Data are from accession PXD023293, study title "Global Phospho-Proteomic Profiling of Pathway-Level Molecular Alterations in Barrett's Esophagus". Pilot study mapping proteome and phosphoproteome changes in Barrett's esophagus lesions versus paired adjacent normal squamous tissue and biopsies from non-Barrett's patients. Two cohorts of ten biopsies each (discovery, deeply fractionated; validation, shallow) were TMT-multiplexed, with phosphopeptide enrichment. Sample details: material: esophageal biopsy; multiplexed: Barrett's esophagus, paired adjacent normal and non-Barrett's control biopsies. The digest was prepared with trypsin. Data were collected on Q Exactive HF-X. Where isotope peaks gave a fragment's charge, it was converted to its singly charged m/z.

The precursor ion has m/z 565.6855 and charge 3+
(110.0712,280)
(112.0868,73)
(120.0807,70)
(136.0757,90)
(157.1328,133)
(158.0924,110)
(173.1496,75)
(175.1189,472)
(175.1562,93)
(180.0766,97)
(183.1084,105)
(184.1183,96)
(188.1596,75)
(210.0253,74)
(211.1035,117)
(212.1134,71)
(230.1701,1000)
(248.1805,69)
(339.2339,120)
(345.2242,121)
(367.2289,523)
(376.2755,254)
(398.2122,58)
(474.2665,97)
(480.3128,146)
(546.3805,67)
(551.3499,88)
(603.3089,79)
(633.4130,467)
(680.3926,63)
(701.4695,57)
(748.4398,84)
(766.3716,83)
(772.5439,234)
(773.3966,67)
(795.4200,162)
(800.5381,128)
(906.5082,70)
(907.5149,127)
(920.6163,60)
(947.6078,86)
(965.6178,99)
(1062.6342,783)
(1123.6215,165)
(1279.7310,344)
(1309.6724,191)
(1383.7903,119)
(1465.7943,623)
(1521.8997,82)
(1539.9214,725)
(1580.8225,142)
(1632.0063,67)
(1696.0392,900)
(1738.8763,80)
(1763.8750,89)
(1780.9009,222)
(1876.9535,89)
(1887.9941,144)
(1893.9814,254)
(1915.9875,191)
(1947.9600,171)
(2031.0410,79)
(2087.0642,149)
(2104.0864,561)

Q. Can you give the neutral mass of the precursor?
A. With 1.00728 as the proton mass, (m/z − 1.00728) × 3 = 1694.035 Da.

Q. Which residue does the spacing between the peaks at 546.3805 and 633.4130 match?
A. The peaks are 87.0325 apart, matching serine (S) with residue mass 87.0320.

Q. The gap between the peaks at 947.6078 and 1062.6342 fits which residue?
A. Measured gap 115.0264 versus residue mass 115.0269: a match to asparagine (N) with deamidation.

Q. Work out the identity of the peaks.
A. 120.0807 imm F, 230.1701 tag ion, 376.2755 y1, 546.3805 y3, 633.4130 y4, 701.4695 b3, 748.4398 y5, 772.5439 a4, 800.5381 b4, 947.6078 b5, 1062.6342 b6

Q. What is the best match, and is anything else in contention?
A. (tmt)-GK(tmt)GVFN(deam)SGLK(tmt) (confident, 99%)

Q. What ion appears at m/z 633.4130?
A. m/z 633.4130 is y4: the last 4 residues (SGLK), charge 1+.

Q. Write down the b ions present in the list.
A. b3, b4, b5 and b6.

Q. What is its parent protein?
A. Succinate--CoA ligase [GDP-forming] subunit beta, mitochondrial (SUCLG2, Q96I99), residues 92 to 101.

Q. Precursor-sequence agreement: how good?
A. Against the calculated m/z of 565.6851, the error is +0.7 ppm.